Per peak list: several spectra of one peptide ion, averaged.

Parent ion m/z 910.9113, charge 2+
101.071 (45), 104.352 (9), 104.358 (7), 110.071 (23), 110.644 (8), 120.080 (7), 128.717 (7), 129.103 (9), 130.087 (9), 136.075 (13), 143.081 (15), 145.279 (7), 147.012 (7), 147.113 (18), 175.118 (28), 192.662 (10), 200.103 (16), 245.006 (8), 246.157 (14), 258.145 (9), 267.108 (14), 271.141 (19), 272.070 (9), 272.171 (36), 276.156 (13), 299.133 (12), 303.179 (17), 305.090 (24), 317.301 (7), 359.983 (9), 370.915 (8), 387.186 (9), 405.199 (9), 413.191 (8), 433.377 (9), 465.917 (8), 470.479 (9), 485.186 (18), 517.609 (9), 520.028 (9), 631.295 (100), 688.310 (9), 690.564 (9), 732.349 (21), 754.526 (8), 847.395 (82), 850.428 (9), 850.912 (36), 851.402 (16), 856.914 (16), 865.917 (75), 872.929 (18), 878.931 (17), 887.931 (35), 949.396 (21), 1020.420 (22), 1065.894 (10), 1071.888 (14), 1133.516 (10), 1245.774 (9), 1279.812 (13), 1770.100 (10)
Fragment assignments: 147.11 = y(1) +K; 276.16 = y(2) +E; 405.20 = y(3) +E; 631.30 = y(5) +PE; 732.35 = y(6) +T; 949.40 = y(8) +GC(cam); 1133.52 = y(10) +LA; 143.08 = b(2) +AA; 271.14 = b(3) +Q; 688.31 = b(7); 129.10 = y(1)-H2O; 130.09 = y(1)-NH3; 258.15 = y(2)-H2O; 387.19 = y(3)-H2O; 305.09 = int. C(cam)SG; 485.19 = int. PEEE; 101.07 = imm. Q
Best candidate: AAQC(cam)SGILAGC(cam)TPEEEK
Estimated confidence: 0.99
Next best: -
Modifications: carbamidomethylation on C4 and carbamidomethylation on C11; Monoisotopic mass: 1819.8080 Da; Matched intensity: 33%; Source protein: Octaprenyl diphosphate synthase (ispB, P0AD57)

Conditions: Sample species: Escherichia coli. Note that fragmentation was by HCD.